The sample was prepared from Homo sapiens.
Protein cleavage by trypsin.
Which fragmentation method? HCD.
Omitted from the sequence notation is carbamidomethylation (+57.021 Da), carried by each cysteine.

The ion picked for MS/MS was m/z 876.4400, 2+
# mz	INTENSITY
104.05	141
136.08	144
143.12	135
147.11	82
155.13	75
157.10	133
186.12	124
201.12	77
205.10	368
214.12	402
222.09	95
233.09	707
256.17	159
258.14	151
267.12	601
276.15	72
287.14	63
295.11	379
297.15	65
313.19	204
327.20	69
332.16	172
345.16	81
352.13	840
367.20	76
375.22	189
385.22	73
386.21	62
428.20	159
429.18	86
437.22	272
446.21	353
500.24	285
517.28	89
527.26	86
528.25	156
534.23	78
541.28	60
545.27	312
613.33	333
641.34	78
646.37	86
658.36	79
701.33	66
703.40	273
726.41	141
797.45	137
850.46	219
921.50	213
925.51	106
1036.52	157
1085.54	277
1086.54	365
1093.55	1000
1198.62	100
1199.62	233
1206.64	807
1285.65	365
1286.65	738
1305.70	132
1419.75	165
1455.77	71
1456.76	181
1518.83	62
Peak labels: 147.11 y1 +K; 276.15 y2 +E; 375.22 y3 +V; 646.37 y6 +TGI; 703.40 y7 +G; 850.46 y8 +F; 921.50 y9 +A; 1036.52 y10 +D; 1093.55 y11 +G; 1206.64 y12 +L; 1305.70 y13 +V; 1419.75 y14 +N; 233.09 b2 +TM; 332.16 b3 +V; 446.21 b4 +N; 658.36 b6 +VL; 258.14 y2-H2O; 428.20 b4-H2O; 429.18 b4-NH3; 527.26 b5-H2O; 528.25 b5-NH3; 641.34 b6-NH3; 205.10 a2; 186.12 internal VN-CO; 214.12 internal VN; 313.19 internal VNV; 327.20 internal NVL; 345.16 internal MVN; 104.05 imm. M
Call: TMVNVLGDAFGTGIVEK at M+1
Certainty: 90%
Modified residues: none; Chemical formula: C77H127N19O25S; Explained intensity: 48%; Bond coverage: 13 of 16; From protein: Excitatory amino acid transporter 3 (SLC1A1, P43005); Protein positions: 448-464; Taxon: Homo sapiens; Stretches of unproven order: T1-M2, T12-I14